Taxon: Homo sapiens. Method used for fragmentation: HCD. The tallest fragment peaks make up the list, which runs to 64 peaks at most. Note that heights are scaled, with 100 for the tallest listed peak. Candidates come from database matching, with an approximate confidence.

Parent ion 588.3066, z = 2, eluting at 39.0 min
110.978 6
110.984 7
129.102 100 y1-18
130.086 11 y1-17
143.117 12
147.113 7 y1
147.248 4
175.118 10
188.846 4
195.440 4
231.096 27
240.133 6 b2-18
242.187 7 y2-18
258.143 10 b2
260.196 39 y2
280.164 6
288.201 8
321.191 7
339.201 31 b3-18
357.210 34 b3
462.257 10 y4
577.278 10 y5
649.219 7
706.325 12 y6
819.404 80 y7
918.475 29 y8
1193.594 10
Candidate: Q[Deamidated]KVLEDSDLK
Conf.: 99%
Not ruled out: none in contention
Modifications: deamidation on Q1; Molecular formula: C50H86N12O20; Mass error: -8.1 ppm; Backbone bonds with an ion: 7 of 9; Neutral mass: 1174.599 Da; Stretches of unproven order: Q1-K2, S7-D8